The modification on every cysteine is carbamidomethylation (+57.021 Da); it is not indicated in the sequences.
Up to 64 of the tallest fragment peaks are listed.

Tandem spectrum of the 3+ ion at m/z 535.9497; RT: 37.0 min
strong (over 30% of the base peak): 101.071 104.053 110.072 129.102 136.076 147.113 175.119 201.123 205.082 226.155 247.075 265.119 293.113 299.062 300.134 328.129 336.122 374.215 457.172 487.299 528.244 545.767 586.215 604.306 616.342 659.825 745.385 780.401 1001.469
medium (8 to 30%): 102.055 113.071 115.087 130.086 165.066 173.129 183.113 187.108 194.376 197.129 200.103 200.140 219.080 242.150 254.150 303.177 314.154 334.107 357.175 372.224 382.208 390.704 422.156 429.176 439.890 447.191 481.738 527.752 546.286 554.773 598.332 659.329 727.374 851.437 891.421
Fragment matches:
mz,ion
147.113,y1
372.224,y4
546.286,y6
780.401,y8
390.704,y8++
851.437,y9
554.773,y11++
604.306,y12++
129.102,y1-H2O
130.086,y1-NH3
200.140,y2-H2O
201.123,y2-NH3
481.738,y10-NH3++
545.767,y11-H2O++
659.329,y13-H2O++
659.825,y13-NH3++
254.150,b2-NH3
382.208,b3-NH3
357.175,QVE internal
101.071,imm Q
102.055,imm E
110.072,imm H
Proposed peptide: R[+0.9840]LQVEQAPHSSPGAK
Confidence: 0.75
Competing matches: RLQ[+0.9840]VEQAPHSSPGAK (confidence 0.25)
The doubt is over which residue is modified.

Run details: Sample: Homo sapiens. Sample details: material: saliva; clinical group: healthy; fraction: 4. Cleaved with trypsin. Method used for fragmentation: HCD.